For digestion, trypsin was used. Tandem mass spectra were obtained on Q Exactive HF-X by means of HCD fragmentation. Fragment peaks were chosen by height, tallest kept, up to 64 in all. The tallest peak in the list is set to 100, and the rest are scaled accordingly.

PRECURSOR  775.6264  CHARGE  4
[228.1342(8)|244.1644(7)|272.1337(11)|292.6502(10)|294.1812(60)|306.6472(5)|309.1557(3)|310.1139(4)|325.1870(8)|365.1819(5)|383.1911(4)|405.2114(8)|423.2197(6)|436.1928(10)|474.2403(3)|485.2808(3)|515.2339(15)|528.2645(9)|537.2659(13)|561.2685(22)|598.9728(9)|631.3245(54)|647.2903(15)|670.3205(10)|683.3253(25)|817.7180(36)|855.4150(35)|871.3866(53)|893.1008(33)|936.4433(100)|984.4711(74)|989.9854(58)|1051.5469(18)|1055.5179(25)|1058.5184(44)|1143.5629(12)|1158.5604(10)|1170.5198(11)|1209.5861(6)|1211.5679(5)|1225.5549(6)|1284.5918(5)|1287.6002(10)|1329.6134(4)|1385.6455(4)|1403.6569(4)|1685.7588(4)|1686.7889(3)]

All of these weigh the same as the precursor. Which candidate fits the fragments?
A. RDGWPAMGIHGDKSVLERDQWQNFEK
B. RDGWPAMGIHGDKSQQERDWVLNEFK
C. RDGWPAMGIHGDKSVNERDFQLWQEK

(B)
Matches (b and y ions) = 15 for A, 17 for B and 12 for C.

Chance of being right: 99%
Annotation: y2 (294.1812) | y3 (423.2197) | y4 (537.2659) | y16²⁺ (989.9854) | y17²⁺ (1058.5184) | y19²⁺ (1143.5629) | b2 (272.1337) | b4 (515.2339) | b5²⁺ (306.6472) | b6 (683.3253) | b8 (871.3866) | b8²⁺ (436.1928) | b9 (984.4711) | b10²⁺ (561.2685) | b12²⁺ (647.2903) | b23³⁺ (893.1008) | b24²⁺ (1403.6569) | y3-H2O (405.2114) | int(LN) (228.1342) | int(HGD) (310.1139)